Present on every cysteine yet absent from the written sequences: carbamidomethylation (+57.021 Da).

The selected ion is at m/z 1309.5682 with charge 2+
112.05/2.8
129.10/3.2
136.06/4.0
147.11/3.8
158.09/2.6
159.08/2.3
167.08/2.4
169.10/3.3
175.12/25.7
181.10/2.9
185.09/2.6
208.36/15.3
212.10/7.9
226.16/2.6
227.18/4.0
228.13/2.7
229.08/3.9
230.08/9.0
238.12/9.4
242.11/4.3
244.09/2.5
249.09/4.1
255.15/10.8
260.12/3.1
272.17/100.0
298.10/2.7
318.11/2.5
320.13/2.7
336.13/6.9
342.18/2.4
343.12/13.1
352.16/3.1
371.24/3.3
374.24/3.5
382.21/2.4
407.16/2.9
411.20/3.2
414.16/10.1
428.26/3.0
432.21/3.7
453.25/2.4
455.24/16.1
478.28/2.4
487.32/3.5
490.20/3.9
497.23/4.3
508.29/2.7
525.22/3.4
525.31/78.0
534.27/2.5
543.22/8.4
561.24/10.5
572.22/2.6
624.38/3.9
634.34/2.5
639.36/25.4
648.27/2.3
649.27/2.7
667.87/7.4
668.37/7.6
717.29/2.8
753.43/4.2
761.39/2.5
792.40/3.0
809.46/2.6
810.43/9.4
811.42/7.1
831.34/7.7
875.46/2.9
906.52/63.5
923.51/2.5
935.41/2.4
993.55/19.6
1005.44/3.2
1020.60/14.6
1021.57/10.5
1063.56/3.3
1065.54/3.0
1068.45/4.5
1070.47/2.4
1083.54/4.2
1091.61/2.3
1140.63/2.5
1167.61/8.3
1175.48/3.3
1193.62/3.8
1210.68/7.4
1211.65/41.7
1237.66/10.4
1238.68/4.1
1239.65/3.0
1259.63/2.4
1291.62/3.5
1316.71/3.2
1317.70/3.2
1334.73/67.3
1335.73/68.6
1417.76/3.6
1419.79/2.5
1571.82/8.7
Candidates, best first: no peptide assigned

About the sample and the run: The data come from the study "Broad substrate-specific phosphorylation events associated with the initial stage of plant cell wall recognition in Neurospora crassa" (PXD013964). Sample source (organism): Neurospora crassa. Conditions of this sample: strain: FGSC 2489; genotype: wild type; medium: Vogel's salts, pre-grown on 2% sucrose; treatment: no carbon; time: 1 hour; extract: IMAC phosphopeptide enrichment. Which instrument? Q Exactive.